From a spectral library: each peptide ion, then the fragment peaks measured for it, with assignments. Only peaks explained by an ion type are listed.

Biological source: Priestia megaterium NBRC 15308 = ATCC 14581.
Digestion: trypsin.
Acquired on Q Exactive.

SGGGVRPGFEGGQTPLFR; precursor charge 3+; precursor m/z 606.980
(127.087,2) (int. PG-CO)
(145.061,20) (b2)
(155.081,11) (int. PG)
(157.108,4) (y1-H2O)
(158.092,5) (y1-NH3)
(175.119,30) (y1)
(183.149,9) (int. PL-CO)
(184.072,4) (b3-H2O)
(186.087,5) (int. GQ)
(199.108,3) (int. TP)
(202.082,5) (b3)
(211.144,10) (int. PL)
(241.093,2) (b4-H2O)
(243.108,4) (int. GGQ)
(259.103,6) (b4)
(277.118,3) (int. FE)
(302.150,6) (int. PGF)
(305.160,9) (y2-NH3)
(313.196,3) (int. GVR)
(330.177,7) (a5)
(334.140,2) (int. GFE)
(358.171,4) (b5)
(358.212,3) (int. PLF)
(370.220,8) (int. GGVR)
(418.246,2) (y3-NH3)
(431.192,6) (int. PGFE)
(435.271,14) (y3)
(486.280,4) (a6)
(514.270,16) (b6)
(515.297,13) (y4-NH3)
(532.324,100) (y4)
(615.363,5) (y5-H2O)
(633.371,24) (y5)
(644.310,3) (b14^2)
(668.347,5) (b8)
(722.379,2) (y13-H2O^2)
(744.406,6) (y6-NH3)
(761.431,4) (y6)
(772.409,5) (y14-NH3^2)
(787.420,19) (a9)
(815.415,14) (b9)
(818.450,7) (y7)
(857.441,20) (y17-H2O^2)
(875.472,21) (y8)
(916.461,11) (a10)
(944.458,14) (b10)
(973.482,2) (a11)
(986.498,4) (y9-H2O)
(1001.479,5) (b11)
(1004.515,3) (y9)
(1030.506,4) (a12)
(1058.504,8) (b12)
(1287.642,2) (y12-H2O)
(1305.659,8) (y12)
(1444.736,7) (y13-NH3)
(1461.760,9) (y13)
(1560.829,3) (y14)
(1617.852,6) (y15)
(1656.849,16) (y16-H2O)
(1674.869,27) (y16)
(1731.888,11) (y17)
Match confidence: 0.99

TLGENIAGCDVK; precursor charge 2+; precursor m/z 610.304
(86.097,45) (imm(L/I))
(87.056,3) (imm(N))
(102.055,5) (imm(E))
(129.102,13) (y1-H2O)
(130.086,7) (y1-NH3)
(143.118,9) (int. LG-CO)
(147.113,8) (y1)
(157.133,48) (int. IA-CO)
(159.076,3) (int. GE-CO)
(169.061,3) (int. GE-H2O)
(171.113,1) (int. LG)
(185.128,15) (int. IA)
(187.072,6) (int. GE)
(187.144,100) (a2)
(200.137,4) (int. NI-CO)
(215.139,10) (b2)
(228.135,1) (int. NI)
(228.171,2) (y2-H2O)
(244.092,1) (int. EN)
(246.181,12) (y2)
(272.161,2) (b3)
(276.064,2) (int. GCD)
(301.114,4) (int. GEN)
(347.101,3) (int. AGCD)
(521.239,4) (y5)
(592.276,10) (y6)
(1005.457,2) (y10)
Match confidence: 0.99

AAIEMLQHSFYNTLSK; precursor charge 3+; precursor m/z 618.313
(129.102,59) (y1-H2O)
(130.086,30) (y1-NH3)
(136.076,22) (imm(Y))
(143.081,56) (b2)
(147.113,35) (y1)
(157.133,42) (int. AI-CO)
(185.128,14) (int. AI)
(197.128,8) (int. TL-H2O)
(198.087,10) (int. NT-H2O)
(215.139,80) (int. TL)
(216.099,13) (int. NT)
(216.133,33) (y2-H2O)
(217.137,35) (int. ML-CO)
(225.098,22) (int. HS)
(225.123,8) (int. IE-H2O)
(233.095,25) (int. EM-CO)
(234.145,99) (y2)
(242.150,22) (int. LQ)
(243.081,8) (int. EM-H2O)
(243.134,86) (int. IE)
(245.131,14) (int. ML)
(256.165,22) (b3)
(261.090,38) (int. EM)
(278.113,15) (int. YN)
(314.171,10) (int. AIE)
(347.228,29) (y3)
(356.163,20) (int. IEM-H2O)
(361.151,12) (int. YNT-H2O)
(372.164,6) (int. HSF)
(373.191,11) (int. MLQ)
(374.173,28) (int. IEM)
(379.159,15) (int. YNT)
(379.208,6) (int. LQH)
(448.277,23) (y4)
(535.230,9) (int. HSFY)
(562.321,25) (y5)
(725.382,30) (y6)
(845.396,13) (b15-NH3^2)
(872.451,35) (y7)
(941.472,10) (y8-H2O)
(942.463,8) (y8-NH3)
(959.484,84) (y8)
(1078.528,58) (y9-H2O)
(1096.541,100) (y9)
(1206.582,44) (y10-H2O)
(1337.682,9) (y11)
(1450.709,19) (y12-H2O)
(1468.722,16) (y12)
(1579.754,22) (y13-H2O)
(1597.755,13) (y13)
Match confidence: 0.99